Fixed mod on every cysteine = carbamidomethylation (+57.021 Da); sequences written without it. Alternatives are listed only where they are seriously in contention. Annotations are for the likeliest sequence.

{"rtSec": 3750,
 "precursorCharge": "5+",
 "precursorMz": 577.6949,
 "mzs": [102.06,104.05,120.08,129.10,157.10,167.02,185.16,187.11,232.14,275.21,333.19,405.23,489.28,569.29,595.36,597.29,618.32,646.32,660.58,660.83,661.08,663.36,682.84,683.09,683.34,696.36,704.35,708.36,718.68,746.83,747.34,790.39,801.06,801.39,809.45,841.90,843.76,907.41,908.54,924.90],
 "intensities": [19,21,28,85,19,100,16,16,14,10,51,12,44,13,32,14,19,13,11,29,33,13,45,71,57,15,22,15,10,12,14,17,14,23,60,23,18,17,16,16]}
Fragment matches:
232.14 y2 +GR
333.19 y3 +T
489.28 y5 +GV
618.32 y6 +E
708.36 y17+++
801.06 y19+++ +YD
843.76 y20+++ +K
157.10 b1 +[Carbamyl]-L
718.68 b16+++
129.10 a1
102.06 immonium E
801.39 y19+++ M+1
Suggested sequence: [Carbamyl]-LAQKYDHQREQELREWIEGVTGR
Confidence: 0.90
Mods: carbamylation on the N-terminus; Formula: C124H194N40O40; Backbone bonds with an ion: 9 of 22

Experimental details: The sample derives from Homo sapiens. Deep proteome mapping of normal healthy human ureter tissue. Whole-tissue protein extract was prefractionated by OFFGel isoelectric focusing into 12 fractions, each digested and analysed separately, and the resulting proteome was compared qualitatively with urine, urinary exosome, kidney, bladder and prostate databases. enzyme=trypsin. Spectra were acquired by HCD fragmentation.